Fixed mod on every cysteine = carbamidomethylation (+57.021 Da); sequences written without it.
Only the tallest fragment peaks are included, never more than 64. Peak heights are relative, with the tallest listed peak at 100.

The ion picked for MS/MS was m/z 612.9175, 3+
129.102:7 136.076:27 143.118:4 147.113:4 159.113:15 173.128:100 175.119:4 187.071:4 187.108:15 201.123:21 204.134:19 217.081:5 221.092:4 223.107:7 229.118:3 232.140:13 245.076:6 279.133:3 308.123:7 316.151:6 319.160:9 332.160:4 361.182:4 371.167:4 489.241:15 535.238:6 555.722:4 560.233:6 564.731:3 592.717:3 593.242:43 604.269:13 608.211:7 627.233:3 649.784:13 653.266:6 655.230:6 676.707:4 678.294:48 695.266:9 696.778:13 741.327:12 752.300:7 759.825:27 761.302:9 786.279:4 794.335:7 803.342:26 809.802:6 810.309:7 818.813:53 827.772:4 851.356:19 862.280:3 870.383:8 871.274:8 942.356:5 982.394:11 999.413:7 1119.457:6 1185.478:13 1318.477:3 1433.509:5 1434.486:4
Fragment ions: y1 +K at 147.113, y2 +G at 204.134, y3 +D at 319.160, y5 +SE at 535.238, y6 +C at 695.266, y7 +V at 794.335, y8 +G at 851.356, y9 +M at 982.394, y10 +H at 1119.457, y10++ at 560.233, y12++ +GE at 653.266, y13++ +S at 696.778, y14++ +E at 761.302, y15++ +D at 818.813, b2 +SL at 201.123, b3 +D at 316.151, y1-H2O at 129.102, y2-NH3 at 187.108, y14-H2O++ at 752.300, y15-H2O++ at 809.802, y15-NH3++ at 810.309, a2 at 173.128, int GE at 187.071, int ES at 217.081, int LD at 229.118, int DE at 245.076
Peptide matches:
1. SLDESGEHMGVCSEDGK - 0.99
Modifications: only the fixed ones | Monoisotopic mass: 1835.7302 Da | Mass error: +0.3 ppm | Cleavages seen: 13 of 16 | Species: Homo sapiens | Neutral mass: 1835.731 Da

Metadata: The specimen is from Homo sapiens. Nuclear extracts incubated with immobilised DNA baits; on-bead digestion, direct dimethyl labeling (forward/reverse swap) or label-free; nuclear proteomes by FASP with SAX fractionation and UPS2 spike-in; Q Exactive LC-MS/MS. Experimental condition: material: peripheral blood mononuclear cell nuclear extract; treatment: none (nuclear proteome); extract: nuclear extract, FASP digest; method: label-free, SAX fractionation; fraction: SAX pH 4. Fragmentation mode: HCD.